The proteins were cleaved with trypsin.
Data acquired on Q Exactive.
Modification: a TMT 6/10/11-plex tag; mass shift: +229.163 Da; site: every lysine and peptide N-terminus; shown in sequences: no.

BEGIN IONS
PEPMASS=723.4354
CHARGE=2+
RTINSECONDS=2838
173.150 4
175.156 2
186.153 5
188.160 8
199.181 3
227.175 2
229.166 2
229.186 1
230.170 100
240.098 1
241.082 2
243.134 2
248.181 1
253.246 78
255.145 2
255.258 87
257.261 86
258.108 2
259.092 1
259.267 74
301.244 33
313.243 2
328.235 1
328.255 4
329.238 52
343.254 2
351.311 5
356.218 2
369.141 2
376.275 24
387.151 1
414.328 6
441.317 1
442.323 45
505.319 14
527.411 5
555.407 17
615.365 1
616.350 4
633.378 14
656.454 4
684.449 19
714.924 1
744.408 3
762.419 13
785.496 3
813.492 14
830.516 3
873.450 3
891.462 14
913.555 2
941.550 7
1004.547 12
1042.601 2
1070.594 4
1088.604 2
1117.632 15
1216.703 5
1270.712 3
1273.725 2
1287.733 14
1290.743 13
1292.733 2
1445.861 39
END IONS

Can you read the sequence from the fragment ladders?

The precursor has m/z 723.4354 and charge 2+, which gives a neutral mass of 1444.856 Da.

y ladder, starting at 19.018 for water plus a proton, read from the C-terminus:
y1 376.275: +357.257 = K(+229.16)
y2 505.319: +129.044 = E
y3 633.378: +128.059 = Q
y4 762.419: +129.041 = E
y5 891.462: +129.043 = E
y6 1004.547: +113.085 = L/I
y7 1117.632: +113.085 = L/I
Delta (MH+ - last y): 328.23 = V with the terminal +229.16

Reading from the N-terminal end, the b series starts at a proton (1.007):
b1 329.238: +328.231 = V with the terminal +229.16
b2 442.323: +113.085 = L/I
b3 555.407: +113.084 = L/I
b4 684.449: +129.042 = E
b5 813.492: +129.043 = E
b6 941.550: +128.058 = Q
b7 1070.594: +129.044 = E
Going from the last b ion to the whole peptide (MH+ minus water): 357.26 = K(+229.16)

VLLEEQEK matches; calculated mass 1444.854 Da. The ladders do not distinguish L from I.

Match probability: 0.99
Labelled peaks: 376.275 [y1] | 505.319 [y2] | 633.378 [y3] | 762.419 [y4] | 891.462 [y5] | 1004.547 [y6] | 1117.632 [y7] | 329.238 [b1] | 442.323 [b2] | 555.407 [b3] | 684.449 [b4] | 813.492 [b5] | 941.550 [b6] | 1070.594 [b7] | 615.365 [y3-H2O] | 616.350 [y3-NH3] | 744.408 [y4-H2O] | 873.450 [y5-H2O] | 301.244 [a1] | 414.328 [a2] | 527.411 [a3] | 656.454 [a4] | 785.496 [a5] | 913.555 [a6] | 1042.601 [a7] | 714.924 [precursor-NH3 2+] | 1445.861 [precursor] | 356.218 [int(LLE)] | 369.141 [int(EEQ-H2O)] | 387.151 [int(EEQ)] | 230.170 [tag ion]